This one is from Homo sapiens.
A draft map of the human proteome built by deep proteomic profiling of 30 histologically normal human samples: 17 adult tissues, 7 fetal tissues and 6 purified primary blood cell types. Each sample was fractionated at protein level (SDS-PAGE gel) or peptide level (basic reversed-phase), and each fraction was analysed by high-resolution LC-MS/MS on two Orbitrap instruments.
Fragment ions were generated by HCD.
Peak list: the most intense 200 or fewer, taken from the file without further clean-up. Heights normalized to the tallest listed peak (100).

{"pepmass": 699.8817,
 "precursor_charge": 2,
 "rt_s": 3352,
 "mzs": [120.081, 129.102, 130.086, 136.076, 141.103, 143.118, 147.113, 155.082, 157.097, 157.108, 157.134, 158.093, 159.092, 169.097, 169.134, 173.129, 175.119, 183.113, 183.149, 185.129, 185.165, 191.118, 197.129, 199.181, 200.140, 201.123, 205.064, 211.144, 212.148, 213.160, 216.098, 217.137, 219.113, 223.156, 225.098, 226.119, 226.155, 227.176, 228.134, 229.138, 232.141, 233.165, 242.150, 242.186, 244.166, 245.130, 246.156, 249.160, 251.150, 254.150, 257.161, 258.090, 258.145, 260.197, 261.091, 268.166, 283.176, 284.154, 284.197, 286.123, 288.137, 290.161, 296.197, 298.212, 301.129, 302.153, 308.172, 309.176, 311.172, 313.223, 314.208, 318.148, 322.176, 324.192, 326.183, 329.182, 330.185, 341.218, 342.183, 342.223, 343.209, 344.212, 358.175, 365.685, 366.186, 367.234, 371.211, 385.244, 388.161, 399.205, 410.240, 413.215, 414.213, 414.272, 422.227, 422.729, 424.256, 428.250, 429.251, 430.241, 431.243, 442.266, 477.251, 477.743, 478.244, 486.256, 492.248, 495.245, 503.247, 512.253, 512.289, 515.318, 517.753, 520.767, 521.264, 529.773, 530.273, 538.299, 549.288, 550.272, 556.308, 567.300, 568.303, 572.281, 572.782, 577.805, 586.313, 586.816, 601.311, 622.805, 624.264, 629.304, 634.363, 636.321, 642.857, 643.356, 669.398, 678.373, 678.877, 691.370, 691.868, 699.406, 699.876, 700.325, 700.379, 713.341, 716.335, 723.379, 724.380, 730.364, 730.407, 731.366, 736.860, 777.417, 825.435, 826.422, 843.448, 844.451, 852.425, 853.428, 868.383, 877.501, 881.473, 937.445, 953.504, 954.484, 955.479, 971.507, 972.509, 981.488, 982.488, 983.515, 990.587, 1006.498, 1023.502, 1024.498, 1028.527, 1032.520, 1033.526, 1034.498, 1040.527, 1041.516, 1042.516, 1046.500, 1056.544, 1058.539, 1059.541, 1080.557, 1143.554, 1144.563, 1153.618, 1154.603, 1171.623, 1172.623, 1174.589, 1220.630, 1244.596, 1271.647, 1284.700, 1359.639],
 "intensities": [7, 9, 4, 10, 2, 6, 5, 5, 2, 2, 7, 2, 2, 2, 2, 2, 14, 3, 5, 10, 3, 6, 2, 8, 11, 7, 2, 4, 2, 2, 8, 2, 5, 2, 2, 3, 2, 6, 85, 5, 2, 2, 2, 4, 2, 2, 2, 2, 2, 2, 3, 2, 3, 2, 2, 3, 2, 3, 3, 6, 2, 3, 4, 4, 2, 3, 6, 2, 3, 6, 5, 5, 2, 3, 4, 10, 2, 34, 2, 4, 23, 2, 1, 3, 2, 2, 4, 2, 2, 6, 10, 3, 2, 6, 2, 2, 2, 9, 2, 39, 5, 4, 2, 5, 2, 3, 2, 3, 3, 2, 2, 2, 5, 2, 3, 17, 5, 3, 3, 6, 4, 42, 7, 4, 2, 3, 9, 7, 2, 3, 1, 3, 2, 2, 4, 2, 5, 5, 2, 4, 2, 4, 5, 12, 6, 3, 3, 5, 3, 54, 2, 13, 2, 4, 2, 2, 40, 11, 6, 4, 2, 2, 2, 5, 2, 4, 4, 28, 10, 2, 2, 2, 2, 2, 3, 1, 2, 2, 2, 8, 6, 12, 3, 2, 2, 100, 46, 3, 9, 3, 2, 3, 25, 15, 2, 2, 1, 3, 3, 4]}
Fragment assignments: [(175.119, "y1 +R"), (246.156, "y2 +A"), (343.209, "y3 +P"), (430.241, "y4 +S"), (567.300, "y5 +H"), (730.364, "y6 +Y"), (365.685, "y6++"), (843.448, "y7 +L"), (422.227, "y7++"), (971.507, "y8 +Q"), (486.256, "y8++"), (1058.539, "y9 +S"), (529.773, "y9++"), (1171.623, "y10 +L"), (586.313, "y10++"), (1284.700, "y11 +L"), (642.857, "y11++"), (228.134, "b2 +[+43.0058]-AL"), (341.218, "b3 +L"), (428.250, "b4 +S"), (556.308, "b5 +Q"), (669.398, "b6 +L"), (1056.544, "b9 +YHS"), (157.108, "y1-H2O"), (158.093, "y1-NH3"), (326.183, "y3-NH3"), (413.215, "y4-NH3"), (549.288, "y5-H2O"), (550.272, "y5-NH3"), (713.341, "y6-NH3"), (825.435, "y7-H2O"), (826.422, "y7-NH3"), (953.504, "y8-H2O"), (954.484, "y8-NH3"), (477.251, "y8-H2O++"), (477.743, "y8-NH3++"), (1040.527, "y9-H2O"), (1041.516, "y9-NH3"), (520.767, "y9-H2O++"), (521.264, "y9-NH3++"), (1154.603, "y10-NH3"), (577.805, "y10-NH3++"), (410.240, "b4-H2O"), (538.299, "b5-H2O"), (200.140, "a2"), (313.223, "a3"), (691.370, "p-NH3++"), (699.876, "p++"), (141.103, "int PA-CO"), (169.097, "int PA"), (173.129, "int LS-CO"), (183.113, "int LS-H2O"), (199.181, "int LL-CO"), (201.123, "int LS"), (216.098, "int SQ"), (225.098, "int HS"), (227.176, "int LL"), (242.150, "int QL"), (296.197, "int LLS-H2O"), (301.129, "int YH"), (311.172, "int LSQ-H2O"), (314.208, "int LLS"), (329.182, "int LSQ"), (388.161, "int YHS"), (414.213, "int LYH"), (442.266, "int LLSQ"), (492.248, "int SQLY"), (136.076, "imm(Y)"), (229.138, "b2 iso1"), (330.185, "int LSQ iso1"), (342.223, "b3 iso1"), (344.212, "y3 iso1"), (366.186, "y6++ iso1"), (422.729, "y7++ iso1"), (429.251, "b4 iso1"), (431.243, "y4 iso1"), (478.244, "y8-NH3++ iso1"), (530.273, "y9++ iso1"), (568.303, "y5 iso1"), (586.816, "y10++ iso1"), (643.356, "y11++ iso1"), (691.868, "p-NH3++ iso1"), (700.379, "p++ iso1"), (731.366, "y6 iso1"), (844.451, "y7 iso1"), (955.479, "y8-NH3 iso1"), (972.509, "y8 iso1"), (1042.516, "y9-NH3 iso1"), (1059.541, "y9 iso1"), (1172.623, "y10 iso1")]
Proposed sequence: [+43.0058]-ALLSQLYHSPAR
Match probability: 99%
Elemental formula: C62H99N19O18; Theoretical neutral mass: 1397.7415 Da; Precursor error: +5.2 ppm; Share of listed intensity explained: 72%; Bond coverage: 11 of 11; Protein: ELAV-like protein 1 (ELAVL1, Q15717); Residues whose order the peaks leave open: none